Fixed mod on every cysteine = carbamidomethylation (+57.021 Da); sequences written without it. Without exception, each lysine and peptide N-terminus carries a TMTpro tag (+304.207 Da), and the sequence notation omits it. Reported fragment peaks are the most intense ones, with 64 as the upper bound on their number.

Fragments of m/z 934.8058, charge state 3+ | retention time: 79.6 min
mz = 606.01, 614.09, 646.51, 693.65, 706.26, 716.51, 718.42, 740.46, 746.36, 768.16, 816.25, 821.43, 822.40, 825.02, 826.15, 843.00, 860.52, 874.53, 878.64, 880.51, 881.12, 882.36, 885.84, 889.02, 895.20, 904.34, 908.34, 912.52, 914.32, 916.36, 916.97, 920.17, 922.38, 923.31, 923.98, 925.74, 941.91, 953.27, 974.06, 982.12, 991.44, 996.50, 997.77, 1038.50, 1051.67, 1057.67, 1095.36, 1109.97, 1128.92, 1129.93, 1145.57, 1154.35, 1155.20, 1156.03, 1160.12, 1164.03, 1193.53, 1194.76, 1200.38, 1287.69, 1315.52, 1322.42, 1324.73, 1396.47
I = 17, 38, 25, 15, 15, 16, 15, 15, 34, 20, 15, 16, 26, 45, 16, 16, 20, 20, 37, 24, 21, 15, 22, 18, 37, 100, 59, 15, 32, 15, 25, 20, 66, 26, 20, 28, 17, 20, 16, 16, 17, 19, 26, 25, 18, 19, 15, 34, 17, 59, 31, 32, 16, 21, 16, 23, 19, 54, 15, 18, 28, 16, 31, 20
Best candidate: VVTNYN[Deamidated]SAHDQNSNLLIEYFR
Est. probability: 80%
Competing matches: VVTN[Deamidated]YNSAHDQNSNLLIEYFR (prob. 10%)
From protein: Protein-glutamine gamma-glutamyltransferase 2 (TGM2, P21980); Observed mass: 2801.396 Da
Labelled peaks for the leading candidate:
* 614.09 = y4+
* 718.42 = b4+
* 825.02 = y13++ or b12++
* 860.52 = y14++
* 904.34 = y15++
* 953.27 = y7+
* 982.12 = b15++
* 996.50 = b6+
* 1038.50 = b16++
* 1154.35 = y9+ or b8+
* 1396.47 = y11+

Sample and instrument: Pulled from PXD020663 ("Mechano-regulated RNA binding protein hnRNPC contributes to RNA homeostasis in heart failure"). The specimen is from Homo sapiens. The study asks how extracellular matrix remodelling in heart failure changes the RNA-binding protein hnRNPC, its localisation to the sarcomeric Z-disk, and alternative splicing. The proteomics part uses hnRNPC immunoprecipitation and TMT-labelled quantitative proteomics. FASP tryptic digestion, TMTpro 16-plex or TMT 10-plex labelling, basic reversed-phase prefractionation into 10 concatenated fractions, nanoLC on C18 Orbitrap Fusion Lumos, data-dependent SPS-MS3 reporter quantitation. Proteolysis was carried out with trypsin. The instrument in this experiment was Orbitrap Fusion Lumos; ions were fragmented by CID. Low-resolution MS/MS; allow 0.5 m/z on fragment masses.